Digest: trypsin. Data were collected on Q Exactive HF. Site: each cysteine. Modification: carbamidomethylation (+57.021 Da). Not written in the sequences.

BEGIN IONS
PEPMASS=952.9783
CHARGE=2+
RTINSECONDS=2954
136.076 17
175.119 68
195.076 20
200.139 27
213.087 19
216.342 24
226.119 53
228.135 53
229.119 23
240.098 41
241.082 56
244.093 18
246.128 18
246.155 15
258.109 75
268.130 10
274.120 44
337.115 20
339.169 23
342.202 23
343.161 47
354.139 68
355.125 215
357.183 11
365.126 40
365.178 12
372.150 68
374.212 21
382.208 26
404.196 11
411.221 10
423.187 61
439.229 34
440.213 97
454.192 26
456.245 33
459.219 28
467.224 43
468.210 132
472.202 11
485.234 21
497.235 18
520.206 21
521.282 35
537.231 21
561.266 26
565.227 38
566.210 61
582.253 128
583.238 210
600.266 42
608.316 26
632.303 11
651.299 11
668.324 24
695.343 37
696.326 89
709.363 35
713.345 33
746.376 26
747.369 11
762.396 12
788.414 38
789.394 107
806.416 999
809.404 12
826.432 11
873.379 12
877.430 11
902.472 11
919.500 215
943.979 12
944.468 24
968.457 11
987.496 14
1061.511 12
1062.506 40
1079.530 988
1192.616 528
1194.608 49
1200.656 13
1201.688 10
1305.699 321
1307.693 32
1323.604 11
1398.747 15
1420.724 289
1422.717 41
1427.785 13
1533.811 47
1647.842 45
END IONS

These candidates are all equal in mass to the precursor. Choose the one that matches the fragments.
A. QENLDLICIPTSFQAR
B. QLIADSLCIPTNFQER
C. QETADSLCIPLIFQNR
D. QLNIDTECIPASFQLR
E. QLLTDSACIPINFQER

QENLDLICIPTSFQAR (A).

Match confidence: very strong, 99%
Interpreted peaks:
| m/z | ion |
|---|---|
| 175.119 | y1 +R |
| 246.155 | y2 +A |
| 374.212 | y3 +Q |
| 521.282 | y4 +F |
| 608.316 | y5 +S |
| 709.363 | y6 +T |
| 806.416 | y7 +P |
| 919.500 | y8 +I |
| 1079.530 | y9 +C |
| 1192.616 | y10 +I |
| 1305.699 | y11 +L |
| 1420.724 | y12 +D |
| 1533.811 | y13 +L |
| 1647.842 | y14 +N |
| 258.109 | b2 +QE |
| 372.150 | b3 +N |
| 485.234 | b4 +L |
| 600.266 | b5 +D |
| 713.345 | b6 +L |
| 826.432 | b7 +I |
| 789.394 | y7-NH3 |
| 902.472 | y8-NH3 |
| 1061.511 | y9-H2O |
| 1062.506 | y9-NH3 |
| 240.098 | b2-H2O |
| 241.082 | b2-NH3 |
| 354.139 | b3-H2O |
| 355.125 | b3-NH3 |
| 467.224 | b4-H2O |
| 468.210 | b4-NH3 |
| 582.253 | b5-H2O |
| 583.238 | b5-NH3 |
| 695.343 | b6-H2O |
| 696.326 | b6-NH3 |
| 809.404 | b7-NH3 |
| 968.457 | b8-H2O |
| 943.979 | p-H2O²⁺ |
| 944.468 | p-NH3²⁺ |
| 200.139 | NL-CO internal |
| 228.135 | NL internal |
| 229.119 | LD internal |
| 244.093 | EN internal |
| 246.128 | IC-CO internal |
| 274.120 | IC internal |
| 342.202 | LDL internal |
| 343.161 | NLD internal |
| 456.245 | NLDL internal |
| 472.202 | ENLD internal |
| 561.266 | PTSFQ internal |
| 632.303 | PTSFQA internal |